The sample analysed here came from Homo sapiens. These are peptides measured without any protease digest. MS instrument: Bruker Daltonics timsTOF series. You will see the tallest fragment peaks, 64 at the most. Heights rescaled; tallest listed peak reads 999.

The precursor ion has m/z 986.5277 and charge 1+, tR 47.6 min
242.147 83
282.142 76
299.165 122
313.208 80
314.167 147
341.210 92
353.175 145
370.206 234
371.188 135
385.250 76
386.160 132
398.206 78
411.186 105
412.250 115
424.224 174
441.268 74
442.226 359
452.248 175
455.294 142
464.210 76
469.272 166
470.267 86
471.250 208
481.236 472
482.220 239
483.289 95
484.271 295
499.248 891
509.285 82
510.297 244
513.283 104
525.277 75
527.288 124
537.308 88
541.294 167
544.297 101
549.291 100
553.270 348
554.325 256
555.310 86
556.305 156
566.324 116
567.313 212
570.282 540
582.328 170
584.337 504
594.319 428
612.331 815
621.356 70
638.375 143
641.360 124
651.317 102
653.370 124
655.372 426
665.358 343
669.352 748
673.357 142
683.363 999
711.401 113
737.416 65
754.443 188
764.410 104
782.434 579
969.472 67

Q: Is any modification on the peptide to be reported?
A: None.

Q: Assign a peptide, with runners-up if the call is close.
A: EAIQGIAVW
Estimated confidence: 0.99

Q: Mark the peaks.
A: 673.357 is y(6)+; 314.167 is b(3)+; 442.226 is b(4)+; 499.248 is b(5)+; 612.331 is b(6)+; 683.363 is b(7)+; 782.434 is b(8)+; 470.267 is y(4)-H2O+; 481.236 is b(5)-H2O+; 482.220 is b(5)-NH3+; 594.319 is b(6)-H2O+; 665.358 is b(7)-H2O+; 471.250 is a(5)+; 584.337 is a(6)+; 655.372 is a(7)+; 754.443 is a(8)+; 242.147 is internal IQ; 299.165 is internal IQG; 341.210 is internal GIAV; 370.206 is internal AIQG; 412.250 is internal IQGI